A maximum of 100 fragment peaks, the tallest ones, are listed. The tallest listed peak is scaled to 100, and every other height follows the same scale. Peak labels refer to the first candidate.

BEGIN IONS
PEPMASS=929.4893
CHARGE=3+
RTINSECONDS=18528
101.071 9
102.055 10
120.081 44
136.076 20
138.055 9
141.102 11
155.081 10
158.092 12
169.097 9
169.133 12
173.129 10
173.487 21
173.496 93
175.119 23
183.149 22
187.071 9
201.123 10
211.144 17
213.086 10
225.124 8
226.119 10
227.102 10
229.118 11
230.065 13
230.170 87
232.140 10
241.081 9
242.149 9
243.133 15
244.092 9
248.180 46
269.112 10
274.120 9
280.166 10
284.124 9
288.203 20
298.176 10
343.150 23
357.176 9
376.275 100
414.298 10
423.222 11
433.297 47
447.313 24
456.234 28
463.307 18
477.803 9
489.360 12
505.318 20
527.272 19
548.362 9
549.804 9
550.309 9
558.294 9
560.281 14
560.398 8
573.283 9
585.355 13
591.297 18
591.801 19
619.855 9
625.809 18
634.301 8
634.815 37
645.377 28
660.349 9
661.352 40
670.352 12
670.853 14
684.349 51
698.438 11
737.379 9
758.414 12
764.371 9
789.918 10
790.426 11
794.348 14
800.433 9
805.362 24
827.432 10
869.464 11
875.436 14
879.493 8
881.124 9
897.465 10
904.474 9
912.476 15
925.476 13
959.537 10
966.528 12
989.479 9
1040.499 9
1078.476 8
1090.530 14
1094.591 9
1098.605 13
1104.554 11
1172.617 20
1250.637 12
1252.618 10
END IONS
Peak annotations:
mz,ion
175.12,y1 +R
288.20,y2 +I
925.48,y7
1040.50,y8 +N[Deamidated]
1250.64,y10 +PI
558.29,b3 +[TMT6plex]-APC[Carbamidomethyl]
1172.62,b9
158.09,y1-NH3
827.43,b6-H2O
102.06,imm E
120.08,imm F
230.17,tag ion
Leading candidate: [TMT6plex]-APC[Carbamidomethyl]TVSVLDIPGPPIN[Deamidated]FVFEDIR
Assignment confidence: fair, 70%
Other possibilities: other (speculative, 30%)
Neutral mass: 2785.446 Da

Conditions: Taxonomy: Sus scrofa domesticus. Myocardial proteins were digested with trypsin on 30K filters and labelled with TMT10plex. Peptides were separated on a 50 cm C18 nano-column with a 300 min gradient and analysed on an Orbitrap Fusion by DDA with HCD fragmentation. Experimental condition: strain: Large White; material: myocardial tissue. The protein sample was treated with trypsin for digestion. Instrument and fragmentation method: Orbitrap Fusion, HCD.